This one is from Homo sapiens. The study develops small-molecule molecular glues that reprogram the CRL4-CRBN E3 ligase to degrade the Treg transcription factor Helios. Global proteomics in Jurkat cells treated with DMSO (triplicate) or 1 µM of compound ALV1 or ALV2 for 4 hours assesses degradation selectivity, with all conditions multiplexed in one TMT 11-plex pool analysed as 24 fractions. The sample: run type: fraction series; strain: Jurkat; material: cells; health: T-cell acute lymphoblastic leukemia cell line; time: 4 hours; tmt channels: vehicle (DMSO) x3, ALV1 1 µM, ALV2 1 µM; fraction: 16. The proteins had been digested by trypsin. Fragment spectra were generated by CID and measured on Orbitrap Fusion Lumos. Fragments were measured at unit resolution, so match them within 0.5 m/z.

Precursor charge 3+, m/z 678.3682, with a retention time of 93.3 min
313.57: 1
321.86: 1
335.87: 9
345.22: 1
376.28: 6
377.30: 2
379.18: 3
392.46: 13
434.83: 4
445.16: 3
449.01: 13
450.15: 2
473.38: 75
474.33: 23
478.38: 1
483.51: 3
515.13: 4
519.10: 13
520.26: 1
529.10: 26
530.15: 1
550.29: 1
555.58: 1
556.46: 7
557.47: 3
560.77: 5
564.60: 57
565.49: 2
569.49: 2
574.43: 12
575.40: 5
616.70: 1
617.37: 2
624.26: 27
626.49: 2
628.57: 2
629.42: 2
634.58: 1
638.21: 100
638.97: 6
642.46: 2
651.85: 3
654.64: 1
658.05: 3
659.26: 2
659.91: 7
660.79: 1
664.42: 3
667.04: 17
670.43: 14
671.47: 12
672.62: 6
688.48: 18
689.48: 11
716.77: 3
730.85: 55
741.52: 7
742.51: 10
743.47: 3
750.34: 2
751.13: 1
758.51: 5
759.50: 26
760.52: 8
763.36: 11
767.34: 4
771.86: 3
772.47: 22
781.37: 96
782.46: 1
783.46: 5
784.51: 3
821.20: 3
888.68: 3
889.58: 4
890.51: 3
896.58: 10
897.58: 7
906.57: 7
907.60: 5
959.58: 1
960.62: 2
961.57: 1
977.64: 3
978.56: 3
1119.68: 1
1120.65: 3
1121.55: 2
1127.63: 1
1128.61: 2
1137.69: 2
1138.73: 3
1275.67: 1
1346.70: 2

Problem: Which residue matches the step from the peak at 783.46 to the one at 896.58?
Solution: Gap of 113.12 observed, consistent with residue mass 113.08 for leucine or isoleucine (L/I).

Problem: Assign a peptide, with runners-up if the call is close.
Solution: [TMT6plex]-DSTHLIC[Carbamidomethyl]AFANTPK[TMT6plex]
Assignment confidence: almost certain
Lower-ranked matches: n/a

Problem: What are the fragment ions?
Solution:
- 376.28: y1
- 473.38: y2
- 574.43: y3
- 688.48: y4
- 759.50: y5
- 906.57: y6
- 977.64: y7
- 1137.69: y8
- 670.43: b4
- 335.87: b4^2
- 783.46: b5
- 392.46: b5^2
- 896.58: b6
- 449.01: b6^2
- 529.10: b7^2
- 1127.63: b8
- 564.60: b8^2
- 638.21: b9^2
- 730.85: b11^2
- 781.37: b12^2
- 556.46: y3-H2O
- 741.52: y5-H2O
- 889.58: y6-NH3
- 1120.65: y8-NH3
- 664.42: b10-H2O^2
- 377.30: y1 13C
- 474.33: y2 13C
- 575.40: y3 13C
- 760.52: y5 13C
- 784.51: b5 13C
- 890.51: y6-NH3 13C
- 897.58: b6 13C
- 1121.55: y8-NH3 13C

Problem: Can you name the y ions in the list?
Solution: y1, y2, y3, y4, y5, y6, y7 and y8.

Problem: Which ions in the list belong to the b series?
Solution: b4, b5, b6, b7, b8, b9, b11 and b12.